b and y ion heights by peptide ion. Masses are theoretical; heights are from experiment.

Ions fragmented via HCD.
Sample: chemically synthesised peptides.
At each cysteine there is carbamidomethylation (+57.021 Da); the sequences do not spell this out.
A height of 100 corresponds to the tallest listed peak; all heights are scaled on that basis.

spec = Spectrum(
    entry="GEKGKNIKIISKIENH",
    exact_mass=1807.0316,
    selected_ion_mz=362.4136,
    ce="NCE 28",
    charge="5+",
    mzs=[156.0768,187.0713,214.1186,256.6268,270.1197,285.8398,307.6665,315.1663,318.5187,320.6743,323.5344,361.2170,364.1903,399.1623,420.7323,428.2560,436.9260,477.2744,484.7980,498.6315,500.2827,512.2463,541.3298,541.3400,727.3734,840.4574],
    intensities=[100,9,3,6,18,3,7,3,3,8,4,4,42,31,46,27,7,20,7,9,7,37,18,18,29,3],
    ann=["y1","b2","y5+++","y4++","y2","b8+++","b6++","b3","y8+++","y5++","b9+++","y9+++","y6++","y3","y7++","b8++","y11+++","y8++","b9++","y13+++","b5","y4","y14+++","b10++","y6","y7"]
)

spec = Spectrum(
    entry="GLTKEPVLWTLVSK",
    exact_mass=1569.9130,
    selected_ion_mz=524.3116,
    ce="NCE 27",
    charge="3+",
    mzs=[147.1128,171.1128,234.1448,265.1526,274.1761,313.6790,333.2133,363.2133,367.2158,400.2554,419.7553,423.7578,446.2973,512.7949,521.8184,529.2980,547.3450,563.3188,586.3397,626.3508,650.3872,669.3950,700.9110,725.4192,733.4243,757.4531,838.5033,846.5084,945.5768,1024.5826,1042.6295,1171.6721],
    intensities=[3,9,16,1,2,11,15,4,16,4,5,14,18,3,1,19,65,3,1,26,3,1,16,91,100,1,37,42,1,2,6,4],
    ann=["y1","b2","y2","b5++","y5++","b6++","y3","b7++","y6++","b4","b8++","y7++","y4","b9++","y9++","b5","y5","b10++","y10++","b6","y11++","b12++","y12++","b7","y6","y13++","b8","y7","y8","b9","y9","y10"]
)

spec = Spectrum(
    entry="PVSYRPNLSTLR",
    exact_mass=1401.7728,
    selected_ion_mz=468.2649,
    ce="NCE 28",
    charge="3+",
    mzs=[175.1190,197.1284,284.1605,288.2030,302.1661,352.2085,389.2507,400.7349,407.7140,447.2238,464.2560,476.2827,478.7854,507.7720,558.2958,560.3171,603.8331,653.3673,703.4097,800.4625,814.4206,1014.5367],
    intensities=[2,6,1,1,1,1,1,1,1,1,1,1,1,1,1,4,100,42,1,2,1,1],
    ann=["y1","b2","b3","y2","b5++","y6++","y3","y7++","b7++","b4","b8++","y4","y8++","b9++","b10++","y9++","y10++","y11++","y6","y7","b7","b9"]
)

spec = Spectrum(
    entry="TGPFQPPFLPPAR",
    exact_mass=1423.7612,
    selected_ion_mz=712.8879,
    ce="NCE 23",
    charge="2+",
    mzs=[175.1190,256.1292,343.2088,399.2371,403.1976,440.2616,447.7634,511.7927,531.2562,553.3456,628.3090,633.8533,662.3641,725.3617,797.4669,872.4301,894.5196,985.5142,1022.5782,1082.5669,1169.6466,1250.6569],
    intensities=[1,2,1,1,5,22,9,1,48,2,4,19,2,1,6,1,100,12,5,1,1,1],
    ann=["y1","b3","y3","y7++","b4","y4","y8++","y9++","b5","y5","b6","y11++","y12++","b7","y7","b8","y8","b9","y9","b10","y10","b12"]
)

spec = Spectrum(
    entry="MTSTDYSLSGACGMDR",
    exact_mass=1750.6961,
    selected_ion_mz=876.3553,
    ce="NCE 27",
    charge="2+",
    mzs=[175.1190,233.0954,478.2079,536.2021,638.2385,766.2971,786.2974,853.3291,966.4131,1053.4452,1216.5085,1331.5242,1331.5355,1432.5831,1519.6151],
    intensities=[17,18,16,17,13,55,12,100,51,96,33,16,16,21,23],
    ann=["y1","b2","y4","b5","y5","y7","b7","y8","y9","y10","y11","b13","y12","y13","y14"]
)

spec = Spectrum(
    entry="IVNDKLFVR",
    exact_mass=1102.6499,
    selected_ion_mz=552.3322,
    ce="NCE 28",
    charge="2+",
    mzs=[175.1190,213.1598,274.1874,327.2027,331.7210,389.2345,421.2558,442.2296,446.2560,495.7902,534.3398,570.3246,662.4348,683.4086,777.4617,830.4771,891.5047,929.5455,990.5731],
    intensities=[12,26,4,5,1,3,13,5,57,62,28,3,24,4,22,2,100,3,11],
    ann=["y1","b2","y2","b3","y5++","y6++","y3","b4","y7++","y8++","y4","b5","y5","b6","y6","b7","y7","b8","y8"]
)

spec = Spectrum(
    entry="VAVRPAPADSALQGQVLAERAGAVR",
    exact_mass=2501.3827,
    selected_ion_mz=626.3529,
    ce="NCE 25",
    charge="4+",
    mzs=[171.1128,175.1190,346.2161,379.7170,381.7347,415.2356,426.2823,439.2481,452.2565,471.7776,482.7642,489.9512,513.6302,518.2827,521.3118,542.6409,574.8248,585.3411,594.3722,613.8518,637.0132,638.8541,667.3647,677.8811,734.4232,762.4621,769.9417,778.0997,780.9283,801.7787,813.4577,870.9712,877.4890,964.5211,1035.5582,1148.6422],
    intensities=[3,2,2,1,2,7,2,8,6,8,17,11,1,15,6,2,9,9,8,100,3,5,2,95,49,4,9,4,2,2,6,6,6,4,22,6],
    ann=["b2","y1","b7++","y7++","b8++","y8++","b4","b9++","y13+++","y9++","b10++","y14+++","y15+++","b11++","y10++","y16+++","b12++","y11++","b6","y12++","y19+++","b13++","b14++","y13++","y14++","b8","y15++","y23+++","b16++","y24+++","y16++","y17++","b9","b10","b11","b12"]
)

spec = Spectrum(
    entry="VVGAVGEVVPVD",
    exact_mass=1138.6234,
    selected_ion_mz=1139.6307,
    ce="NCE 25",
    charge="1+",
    mzs=[199.1441,233.1132,256.1656,327.2027,330.1660,426.2711,429.2344,483.2926,528.3028,612.3351,657.3454,711.4036,714.3668,810.4720,813.4352,907.5247,941.4938,1006.5931],
    intensities=[1,1,1,9,13,12,6,3,1,49,1,100,1,54,1,2,1,2],
    ann=["b2","y2","b3","b4","y3","b5","y4","b6","y5","b7","y6","b8","y7","b9","y8","b10","y10","b11"]
)

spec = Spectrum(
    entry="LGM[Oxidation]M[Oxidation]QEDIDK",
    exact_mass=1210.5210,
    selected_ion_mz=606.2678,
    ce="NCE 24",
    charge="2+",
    mzs=[147.1128,171.1128,262.1397,318.1482,375.2238,447.6973,465.1836,490.2508,521.2150,549.7257,593.2422,619.2933,722.2848,747.3519,837.3117,894.3873,950.3958,1041.4227,1065.4227,1098.4442],
    intensities=[23,7,52,15,28,5,10,23,100,88,10,24,10,21,21,41,15,6,16,27],
    ann=["y1","b2","y2","b3","y3","y7++","b4","y4","y8++","y9++","b5","y5","b6","y6","b7","y7","b8","y8","b9","y9"]
)

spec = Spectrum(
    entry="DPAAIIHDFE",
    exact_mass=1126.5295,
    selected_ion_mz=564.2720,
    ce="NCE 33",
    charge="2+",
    mzs=[148.0604,213.0870,284.1241,295.1288,355.1612,359.6978,387.1951,410.1558,417.2112,422.7136,458.2322,468.2453,490.7455,506.7585,547.2147,581.3293,660.2988,718.3882,773.3828,833.4152,844.4199,915.4570,980.4836,1012.5098],
    intensities=[19,77,100,11,54,20,1,3,12,1,1,13,1,25,71,4,31,5,24,5,37,27,2,1],
    ann=["y1","b2","b3","y2","b4","b7++","y6++","y3","b8++","y7++","y8++","b5","b9++","y9++","y4","b6","y5","b7","y6","b8","y7","y8","b9","y9"]
)

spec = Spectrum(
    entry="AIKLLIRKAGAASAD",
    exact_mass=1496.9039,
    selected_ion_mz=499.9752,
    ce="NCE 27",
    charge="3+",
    mzs=[134.0448,185.1284,205.0819,292.1139,539.3915,568.3873,593.3511,603.9059,647.4219,657.3986,682.9404],
    intensities=[95,25,42,6,5,11,19,31,57,100,39],
    ann=["y1","b2","y2","y3","b5","b11++","y12++","b12++","b13++","y13++","b14++"]
)

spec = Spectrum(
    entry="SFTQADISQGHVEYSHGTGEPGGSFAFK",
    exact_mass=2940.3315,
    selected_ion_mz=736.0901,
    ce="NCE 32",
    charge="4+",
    mzs=[147.1128,235.1077,294.1812,336.1554,365.2183,405.7109,464.2140,512.2867,636.3044,646.3069,649.2940,655.3026,656.3402,689.8229,697.9888,711.3154,713.3617,726.9995,764.6942,771.3546,803.0365,810.4145,825.8734,826.7155,835.8759,885.4101,903.0843,939.4570,953.9396,982.4503,996.4785,1089.9956,1097.5262,1154.5476,1204.0511,1239.5697,1291.6066,1378.6385,1541.7019,1670.7445],
    intensities=[20,54,22,16,11,22,4,6,4,20,5,4,5,5,5,3,14,14,15,7,14,100,4,35,19,18,9,7,15,23,19,32,14,43,7,12,4,8,4,4],
    ann=["y1","b2","y2","b3","y3","y8++","b4","y4","b12++","y13++","b18+++","y19+++","y6","y14++","y20+++","b20+++","y7","y21+++","y22+++","y15++","y23+++","y8","b15++","y24+++","y16++","y17++","y26+++","y9","y18++","y19++","y10","y21++","y11","y12","y23++","y24++","y13","y14","y15","y16"]
)